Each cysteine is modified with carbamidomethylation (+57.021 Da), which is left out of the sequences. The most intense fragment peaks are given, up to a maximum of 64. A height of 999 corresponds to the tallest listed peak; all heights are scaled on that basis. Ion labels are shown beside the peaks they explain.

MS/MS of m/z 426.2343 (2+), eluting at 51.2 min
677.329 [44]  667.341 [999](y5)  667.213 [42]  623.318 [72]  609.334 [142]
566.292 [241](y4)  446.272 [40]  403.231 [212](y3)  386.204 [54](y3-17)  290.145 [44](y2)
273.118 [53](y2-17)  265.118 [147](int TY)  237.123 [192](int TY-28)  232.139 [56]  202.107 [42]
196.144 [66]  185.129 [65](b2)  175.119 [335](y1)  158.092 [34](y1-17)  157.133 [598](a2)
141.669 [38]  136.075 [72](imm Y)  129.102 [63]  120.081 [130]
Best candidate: AITYLDR
Conf.: 0.99
Next best: none
Mods: none | Chemical formula: C38H62N10O12 | Calculated mass: 850.4549 Da | Mass error: -1.0 ppm | Explained intensity: 81% | Backbone bonds with an ion: 5 of 6 | Protein match: Transmembrane protein 214 (TMEM214, Q6NUQ4) | Position in protein: 294-300 | Neutral mass: 850.454 Da

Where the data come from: Organism: Homo sapiens. The peptides come from proteins digested with trypsin. Precursors were fragmented using HCD; instrument: Orbitrap Fusion.